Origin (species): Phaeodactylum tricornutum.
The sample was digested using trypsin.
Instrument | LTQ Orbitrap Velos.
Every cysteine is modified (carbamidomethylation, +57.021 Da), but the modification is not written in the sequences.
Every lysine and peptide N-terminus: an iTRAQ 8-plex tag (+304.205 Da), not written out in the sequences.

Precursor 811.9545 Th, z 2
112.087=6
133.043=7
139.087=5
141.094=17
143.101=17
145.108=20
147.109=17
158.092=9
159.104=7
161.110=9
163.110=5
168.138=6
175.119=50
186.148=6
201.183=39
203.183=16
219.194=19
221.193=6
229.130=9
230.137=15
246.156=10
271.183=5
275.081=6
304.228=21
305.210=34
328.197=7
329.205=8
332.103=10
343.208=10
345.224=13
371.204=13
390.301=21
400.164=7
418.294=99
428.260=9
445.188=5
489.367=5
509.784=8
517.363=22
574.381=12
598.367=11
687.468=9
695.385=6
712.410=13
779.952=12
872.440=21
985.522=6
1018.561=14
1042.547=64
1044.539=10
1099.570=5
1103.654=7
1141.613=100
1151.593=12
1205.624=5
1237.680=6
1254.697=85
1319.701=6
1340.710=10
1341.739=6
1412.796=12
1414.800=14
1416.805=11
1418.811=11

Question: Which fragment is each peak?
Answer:
- 1141.613: y11-CH4SO
- 418.294: b1
- 1042.547: y10-CH4SO
- 175.119: y1
- 305.210: intact tag
- 517.363: b2
- 390.301: a1
- 872.440: y8-CH4SO
- 1018.561: b7
- 712.410: y7-CH4SO
- 345.224: y3
- 779.952: precursor-CH4SO²⁺
- 574.381: b3
- 598.367: y6-CH4SO
- 332.103: int CNG
- 246.156: y2
- 687.468: b4
- 229.130: y2-NH3
- 158.092: y1-NH3
- 428.260: y4-CH4SO
- 133.043: immonium C(cam)
- 328.197: y3-NH3
- 985.522: y9-CH4SO
- 112.087: immonium R-NH3
- 489.367: a2
- 445.188: int GLCN
- 1205.624: y11

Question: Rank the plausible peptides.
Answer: IVGLCNGIM(ox)VAR - confident, 99%

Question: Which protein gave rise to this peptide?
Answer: Pyruvate kinase (PK1, Q2TSX0), residues 388 to 399 (not unique: other genes encoding it, 2).